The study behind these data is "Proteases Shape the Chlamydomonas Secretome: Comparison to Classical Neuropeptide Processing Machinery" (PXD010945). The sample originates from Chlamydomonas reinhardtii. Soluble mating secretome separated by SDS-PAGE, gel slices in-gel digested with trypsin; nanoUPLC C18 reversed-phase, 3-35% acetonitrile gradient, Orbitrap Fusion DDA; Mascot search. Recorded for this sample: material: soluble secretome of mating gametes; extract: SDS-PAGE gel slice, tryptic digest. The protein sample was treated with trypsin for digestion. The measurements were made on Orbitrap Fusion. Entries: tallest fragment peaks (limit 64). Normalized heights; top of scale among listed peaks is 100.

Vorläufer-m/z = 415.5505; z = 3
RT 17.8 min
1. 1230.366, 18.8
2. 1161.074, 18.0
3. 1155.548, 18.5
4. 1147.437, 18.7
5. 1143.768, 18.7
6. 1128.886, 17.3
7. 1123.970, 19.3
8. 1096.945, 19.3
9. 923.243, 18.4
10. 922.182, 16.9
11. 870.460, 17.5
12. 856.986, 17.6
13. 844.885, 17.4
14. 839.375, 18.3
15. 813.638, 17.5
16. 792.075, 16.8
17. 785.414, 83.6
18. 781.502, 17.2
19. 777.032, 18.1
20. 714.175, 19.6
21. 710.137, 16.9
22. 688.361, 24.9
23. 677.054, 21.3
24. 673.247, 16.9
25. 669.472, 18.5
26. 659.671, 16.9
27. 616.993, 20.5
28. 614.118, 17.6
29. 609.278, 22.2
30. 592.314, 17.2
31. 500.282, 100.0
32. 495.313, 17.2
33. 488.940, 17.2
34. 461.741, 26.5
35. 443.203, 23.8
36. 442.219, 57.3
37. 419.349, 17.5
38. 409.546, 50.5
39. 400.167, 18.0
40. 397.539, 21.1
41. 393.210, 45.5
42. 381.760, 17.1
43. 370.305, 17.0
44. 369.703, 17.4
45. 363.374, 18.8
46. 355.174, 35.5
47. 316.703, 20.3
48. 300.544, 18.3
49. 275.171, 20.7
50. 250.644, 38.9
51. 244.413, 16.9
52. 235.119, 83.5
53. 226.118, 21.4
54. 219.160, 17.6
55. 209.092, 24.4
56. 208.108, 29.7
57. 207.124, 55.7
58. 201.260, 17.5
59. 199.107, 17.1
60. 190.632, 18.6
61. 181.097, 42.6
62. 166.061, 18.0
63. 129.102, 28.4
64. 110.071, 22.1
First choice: QPPHPSTPQQK, almost certain
Modified residues: none | Monoisotopic mass: 1243.6309 Da | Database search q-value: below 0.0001 | From protein: Uncharacterized protein (CHLRE_04g213251v5, A0A2K3DTW6) | Residues: 85-95
Labelled peaks: 110.071 is imm(H), 129.102 is y1-H2O, 208.108 is b2-H2O, 209.092 is b2-NH3, 226.118 is b2, 250.644 is y4^2+, 275.171 is y2, 393.210 is y7^2+, 409.546 is precursor-H2O^3+, 442.219 is b4-H2O, 443.203 is b4-NH3, 461.741 is y8^2+, 500.282 is y4, 688.361 is y6, 785.414 is y7